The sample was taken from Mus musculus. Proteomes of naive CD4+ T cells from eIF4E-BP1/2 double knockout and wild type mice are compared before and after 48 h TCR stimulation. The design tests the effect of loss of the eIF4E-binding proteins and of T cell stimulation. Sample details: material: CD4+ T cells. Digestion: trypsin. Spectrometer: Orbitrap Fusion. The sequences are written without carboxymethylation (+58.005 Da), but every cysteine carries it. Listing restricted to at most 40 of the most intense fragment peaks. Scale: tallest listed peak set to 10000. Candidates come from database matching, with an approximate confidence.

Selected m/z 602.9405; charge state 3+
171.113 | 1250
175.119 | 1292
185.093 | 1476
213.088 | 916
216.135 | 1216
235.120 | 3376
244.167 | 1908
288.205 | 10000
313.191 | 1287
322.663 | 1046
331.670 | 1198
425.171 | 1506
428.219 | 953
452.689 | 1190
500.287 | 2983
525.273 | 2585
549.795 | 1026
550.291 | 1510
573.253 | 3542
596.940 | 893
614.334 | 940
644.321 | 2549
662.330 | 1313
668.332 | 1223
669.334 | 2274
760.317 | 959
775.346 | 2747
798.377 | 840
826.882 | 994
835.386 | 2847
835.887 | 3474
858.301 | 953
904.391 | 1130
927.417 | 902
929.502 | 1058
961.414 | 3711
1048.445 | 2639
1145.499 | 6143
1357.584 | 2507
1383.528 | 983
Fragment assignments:
y1	175.119
y2	288.205
y4	500.287
y5	614.334
y6	775.346
y7	904.391
y8	961.414
y9	1048.445
y10	1145.499
y10++	573.253
y12	1357.584
y15++	835.386
b2	235.120
b6	662.330
b6++	331.670
b14++	760.317
b6-H2O	644.321
b6-H2O++	322.663
precursor-H2O+++	596.940
int PS	185.093
int PD	213.088
int SK	216.135
int PSK	313.191
int SKPD	428.219
int PSKPD	525.273
y15++ M+1	835.887
Candidates, best first:
  HPSKPDPSGECNPDLR (0.99)
Cleavages seen: 12 of 15 | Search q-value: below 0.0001